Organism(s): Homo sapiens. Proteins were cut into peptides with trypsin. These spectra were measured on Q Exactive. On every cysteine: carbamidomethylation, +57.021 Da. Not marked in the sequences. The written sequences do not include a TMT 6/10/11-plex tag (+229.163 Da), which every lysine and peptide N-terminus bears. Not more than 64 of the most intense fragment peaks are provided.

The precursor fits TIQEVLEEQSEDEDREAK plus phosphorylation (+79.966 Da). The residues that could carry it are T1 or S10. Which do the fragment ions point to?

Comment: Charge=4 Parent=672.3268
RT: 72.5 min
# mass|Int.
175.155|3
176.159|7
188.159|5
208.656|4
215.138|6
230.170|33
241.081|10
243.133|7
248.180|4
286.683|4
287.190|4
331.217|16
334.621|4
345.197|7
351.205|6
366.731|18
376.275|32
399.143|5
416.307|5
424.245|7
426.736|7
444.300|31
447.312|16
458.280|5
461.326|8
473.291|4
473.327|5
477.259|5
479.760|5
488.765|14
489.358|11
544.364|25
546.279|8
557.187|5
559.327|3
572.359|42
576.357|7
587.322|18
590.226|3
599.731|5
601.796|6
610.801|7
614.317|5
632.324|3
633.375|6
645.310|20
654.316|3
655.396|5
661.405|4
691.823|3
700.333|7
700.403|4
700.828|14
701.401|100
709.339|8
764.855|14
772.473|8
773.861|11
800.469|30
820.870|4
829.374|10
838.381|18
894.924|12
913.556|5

b2 at 444.300, b3 at 572.359 and b4 at 701.401 will fit S10 but will not fit T1. Site: S10. Peptide: TIQEVLEEQS[Phospho]EDEDREAK.

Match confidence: confident
Peak assignments: y1 376.275, y2 447.312, y3 576.357, y4++ 366.731, y5++ 424.245, y6++ 488.765, y7++ 546.279, y8++ 610.801, b1 331.217, b2 444.300, b3 572.359, b4 701.401, b5 800.469, b6 913.556, y3-NH3 559.327, y6-H2O++ 479.760, y8-H2O++ 601.796, y9-H3PO4++ 645.310, y10-H3PO4++ 709.339, y11-H3PO4++ 773.861, y12-H3PO4++ 838.381, y13-H3PO4++ 894.924, a2 416.307, a3 544.364, a5 772.473, int LE-CO 215.138, int LE 243.133, whole tag 230.170